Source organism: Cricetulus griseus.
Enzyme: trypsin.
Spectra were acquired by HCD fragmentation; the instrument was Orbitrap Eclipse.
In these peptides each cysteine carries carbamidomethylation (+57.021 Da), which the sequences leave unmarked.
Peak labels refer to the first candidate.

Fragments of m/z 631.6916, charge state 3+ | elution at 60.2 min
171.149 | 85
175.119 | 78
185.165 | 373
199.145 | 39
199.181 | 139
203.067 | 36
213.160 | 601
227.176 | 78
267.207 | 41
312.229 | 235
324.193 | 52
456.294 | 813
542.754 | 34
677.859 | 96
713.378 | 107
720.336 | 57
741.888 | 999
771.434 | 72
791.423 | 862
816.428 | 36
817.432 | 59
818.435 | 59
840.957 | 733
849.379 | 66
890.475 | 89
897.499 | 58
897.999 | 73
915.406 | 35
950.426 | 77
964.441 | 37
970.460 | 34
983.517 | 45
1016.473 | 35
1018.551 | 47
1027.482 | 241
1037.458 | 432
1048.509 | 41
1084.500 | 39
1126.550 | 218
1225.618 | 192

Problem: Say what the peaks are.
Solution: 175.119 -> y1; 456.294 -> y4; 771.434 -> y7; 983.517 -> y9; 677.859 -> y12^2+; 713.378 -> y13^2+; 741.888 -> y14^2+; 791.423 -> y15^2+; 840.957 -> y16^2+; 897.499 -> y17^2+; 213.160 -> b2; 312.229 -> b3; 185.165 -> a2; 171.149 -> internal-VV-CO; 199.145 -> internal-VV; 203.067 -> internal-DS; 897.999 -> y17^2+ 13C

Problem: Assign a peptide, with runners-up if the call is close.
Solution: VLVVGATNRPDSLDPALR
Probability correct: 99%
Probable second peptide in the scan: LLSTEDIEGMR/2 at m/z 632.32, with 227.176 -> b2; 720.336 -> y6; 849.379 -> y7; 950.426 -> y8; 1037.458 -> y9